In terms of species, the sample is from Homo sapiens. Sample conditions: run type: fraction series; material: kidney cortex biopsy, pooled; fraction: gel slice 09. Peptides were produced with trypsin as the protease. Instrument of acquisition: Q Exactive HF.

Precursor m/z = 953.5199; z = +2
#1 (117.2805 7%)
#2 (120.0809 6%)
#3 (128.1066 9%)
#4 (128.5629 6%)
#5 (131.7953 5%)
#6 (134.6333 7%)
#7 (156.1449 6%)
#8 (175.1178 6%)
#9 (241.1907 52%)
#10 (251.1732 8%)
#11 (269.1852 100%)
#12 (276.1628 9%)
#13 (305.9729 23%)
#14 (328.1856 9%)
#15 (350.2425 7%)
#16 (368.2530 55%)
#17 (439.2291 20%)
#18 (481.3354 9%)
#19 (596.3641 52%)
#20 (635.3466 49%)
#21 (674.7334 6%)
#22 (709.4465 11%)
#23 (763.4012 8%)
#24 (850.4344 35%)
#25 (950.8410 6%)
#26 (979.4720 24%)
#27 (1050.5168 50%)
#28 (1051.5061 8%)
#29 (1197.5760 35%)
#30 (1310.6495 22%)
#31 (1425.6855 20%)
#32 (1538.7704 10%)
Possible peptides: {"(ac)-LLVLDLFAESQPVYTR": "85%"}
Molecular formula: C89H140N20O26; Calculated mass: 1905.0248 Da; Precursor error: +0.3 ppm; Backbone bonds with an ion: 13 of 15; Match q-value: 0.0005; Species: Homo sapiens
Annotated peaks: 120.0809 is imm(F), 128.1066 is a1, 175.1178 is y1, 241.1907 is a2, 251.1732 is b2-H2O, 269.1852 is b2, 276.1628 is y2, 328.1856 is internal VLD, 350.2425 is b3-H2O, 368.2530 is b3, 439.2291 is y3, 481.3354 is b4, 596.3641 is b5, 635.3466 is y5, 709.4465 is b6, 763.4012 is y6, 850.4344 is y7, 979.4720 is y8, 1050.5168 is y9, 1197.5760 is y10, 1310.6495 is y11, 1425.6855 is y12, 1538.7704 is y13